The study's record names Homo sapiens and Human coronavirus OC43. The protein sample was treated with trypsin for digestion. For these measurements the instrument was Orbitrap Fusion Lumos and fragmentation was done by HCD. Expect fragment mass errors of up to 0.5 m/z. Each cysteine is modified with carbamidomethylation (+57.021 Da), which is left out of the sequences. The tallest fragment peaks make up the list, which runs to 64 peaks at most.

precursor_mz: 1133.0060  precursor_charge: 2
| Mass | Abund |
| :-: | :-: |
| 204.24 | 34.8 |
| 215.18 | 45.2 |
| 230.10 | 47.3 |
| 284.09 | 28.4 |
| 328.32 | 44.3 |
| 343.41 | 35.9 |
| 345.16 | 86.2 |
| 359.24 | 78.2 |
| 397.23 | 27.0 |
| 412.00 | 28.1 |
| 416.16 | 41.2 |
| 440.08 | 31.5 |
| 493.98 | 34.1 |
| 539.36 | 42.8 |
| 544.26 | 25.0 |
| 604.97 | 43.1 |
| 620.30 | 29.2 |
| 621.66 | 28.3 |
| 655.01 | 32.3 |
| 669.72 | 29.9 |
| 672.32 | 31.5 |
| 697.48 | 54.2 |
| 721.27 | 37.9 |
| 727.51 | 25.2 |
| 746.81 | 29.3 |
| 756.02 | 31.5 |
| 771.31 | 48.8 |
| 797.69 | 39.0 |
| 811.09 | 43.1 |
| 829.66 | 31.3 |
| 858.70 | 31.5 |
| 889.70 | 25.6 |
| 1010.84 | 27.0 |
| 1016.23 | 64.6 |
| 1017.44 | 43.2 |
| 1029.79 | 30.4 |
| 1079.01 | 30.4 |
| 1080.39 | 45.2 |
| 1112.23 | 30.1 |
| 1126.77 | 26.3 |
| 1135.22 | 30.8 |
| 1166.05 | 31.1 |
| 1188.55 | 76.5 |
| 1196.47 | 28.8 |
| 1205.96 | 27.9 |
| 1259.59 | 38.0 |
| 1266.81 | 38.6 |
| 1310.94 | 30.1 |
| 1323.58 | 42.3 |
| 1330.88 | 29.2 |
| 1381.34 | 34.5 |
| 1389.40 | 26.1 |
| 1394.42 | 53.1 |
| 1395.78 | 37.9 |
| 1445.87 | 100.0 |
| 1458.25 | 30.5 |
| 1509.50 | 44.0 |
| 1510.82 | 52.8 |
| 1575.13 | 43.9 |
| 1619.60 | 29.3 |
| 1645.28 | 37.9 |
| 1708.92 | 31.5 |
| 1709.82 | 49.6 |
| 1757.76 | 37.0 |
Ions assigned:
359.24,y3
1080.39,y9
1323.58,y12
1394.42,y13
1509.50,y14
1708.92,y16
230.10,b2
345.16,b3
1619.60,y15-18
539.36,b5-18
Proposed sequence: TQDVLAQDAAGDNLEM[+15.9949]M[+15.9949]APSR 90%
PTMs: oxidation on M16 and oxidation on M17 | Monoisotopic mass: 2264.0049 Da | Error: -3.3 ppm | Backbone bonds with an ion: 8 of 20 | Taxon: Homo sapiens | Measured neutral mass: 2263.997 Da